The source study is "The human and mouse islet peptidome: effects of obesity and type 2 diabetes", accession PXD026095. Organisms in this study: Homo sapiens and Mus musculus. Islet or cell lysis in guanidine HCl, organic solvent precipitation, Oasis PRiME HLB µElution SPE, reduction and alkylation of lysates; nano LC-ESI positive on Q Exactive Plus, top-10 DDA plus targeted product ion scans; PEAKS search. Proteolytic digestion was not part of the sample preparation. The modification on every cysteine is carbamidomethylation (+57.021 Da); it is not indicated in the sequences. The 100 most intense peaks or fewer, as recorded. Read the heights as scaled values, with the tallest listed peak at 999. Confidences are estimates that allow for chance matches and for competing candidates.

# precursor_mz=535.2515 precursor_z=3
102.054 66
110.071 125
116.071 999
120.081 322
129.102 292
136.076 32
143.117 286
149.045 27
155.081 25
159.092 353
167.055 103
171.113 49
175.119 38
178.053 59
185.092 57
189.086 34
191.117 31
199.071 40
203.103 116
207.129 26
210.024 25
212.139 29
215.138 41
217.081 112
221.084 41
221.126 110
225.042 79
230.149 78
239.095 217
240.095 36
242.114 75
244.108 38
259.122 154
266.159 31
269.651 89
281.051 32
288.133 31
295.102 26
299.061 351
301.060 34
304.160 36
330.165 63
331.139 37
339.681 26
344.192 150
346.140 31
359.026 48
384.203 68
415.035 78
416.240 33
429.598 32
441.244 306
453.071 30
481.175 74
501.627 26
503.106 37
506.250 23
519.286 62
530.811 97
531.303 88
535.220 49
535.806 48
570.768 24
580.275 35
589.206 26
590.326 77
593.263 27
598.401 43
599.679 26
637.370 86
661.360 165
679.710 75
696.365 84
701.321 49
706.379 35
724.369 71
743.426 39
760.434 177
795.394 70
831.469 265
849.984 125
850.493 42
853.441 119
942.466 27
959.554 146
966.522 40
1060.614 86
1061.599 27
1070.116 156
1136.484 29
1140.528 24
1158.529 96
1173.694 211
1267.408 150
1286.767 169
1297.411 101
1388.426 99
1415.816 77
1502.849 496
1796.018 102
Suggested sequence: HKEDTLAFSEWGSP
Conf.: 0.98
Modified residues: none; Molecular formula: C72H102N18O24; Monoisotopic mass: 1602.7314 Da; Error: +0.8 ppm; Share of listed intensity explained: 28%; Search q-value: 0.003; From protein: Pancreatic polypeptide prohormone (PPY, P01298)
Identified fragments: 116.071 [y(1)]; 203.103 [y(2)]; 266.159 [b(2)]; 724.369 [b(6)]; 795.394 [b(7)]; 942.466 [b(8)]; 1158.529 [b(10)]; 701.321 [b(12)++]; 185.092 [y(2)-H2O]; 242.114 [y(3)-H2O]; 593.263 [b(5)-H2O]; 506.250 [b(9)-H2O++]; 1140.528 [b(10)-H2O]; 570.768 [b(10)-H2O++]; 696.365 [a(6)]; 330.165 [int DTL]; 331.139 [int WGS]; 102.054 [immonium E]; 110.071 [immonium H]; 120.081 [immonium F]; 159.092 [immonium W]